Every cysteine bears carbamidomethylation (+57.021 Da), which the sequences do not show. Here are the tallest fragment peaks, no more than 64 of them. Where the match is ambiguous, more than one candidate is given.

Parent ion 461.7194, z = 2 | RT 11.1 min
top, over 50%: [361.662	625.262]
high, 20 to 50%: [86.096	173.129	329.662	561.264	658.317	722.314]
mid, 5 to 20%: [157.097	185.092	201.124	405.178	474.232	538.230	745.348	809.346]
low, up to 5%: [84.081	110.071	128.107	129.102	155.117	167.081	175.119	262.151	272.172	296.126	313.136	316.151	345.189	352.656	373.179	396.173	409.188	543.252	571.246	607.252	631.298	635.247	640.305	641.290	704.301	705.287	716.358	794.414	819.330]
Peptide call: ISPSEM(ox)SR (0.99)
Modifications: oxidation on M6 | Formula: C36H63N11O15S | Error: +1.8 ppm | Explained intensity: 94% | Backbone bonds with an ion: 7 of 7 | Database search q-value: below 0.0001 | Protein match: ATP synthase subunit alpha (TGME49_204400, S8F8X7) | Position in protein: 54-61 | Species: Toxoplasma gondii | Precursor neutral mass: 921.424 Da
Interpreted peaks:
175.119  y(1) +R
262.151  y(2) +S
409.188  y(3) +M(ox)
538.230  y(4) +E
625.262  y(5) +S
313.136  y(5)(2+)
722.314  y(6) +P
361.662  y(6)(2+)
809.346  y(7) +S
405.178  y(7)(2+)
201.124  b(2) +IS
345.189  y(3)-CH4SO
474.232  y(4)-CH4SO
561.264  y(5)-CH4SO
607.252  y(5)-H2O
658.317  y(6)-CH4SO
704.301  y(6)-H2O
705.287  y(6)-NH3
329.662  y(6)-CH4SO(2+)
352.656  y(6)-H2O(2+)
745.348  y(7)-CH4SO
373.179  y(7)-CH4SO(2+)
396.173  y(7)-H2O(2+)
173.129  a(2)
157.097  internal SP-CO
167.081  internal SP-H2O
185.092  internal SP
86.096  imm L/I

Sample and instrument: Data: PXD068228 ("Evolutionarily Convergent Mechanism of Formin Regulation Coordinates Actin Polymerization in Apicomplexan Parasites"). The analysed material came from Toxoplasma gondii ME49. Experimental condition: strain: ME49; extract: in-gel tryptic digest. The protease here was trypsin. The mass spectrometer was Orbitrap Eclipse.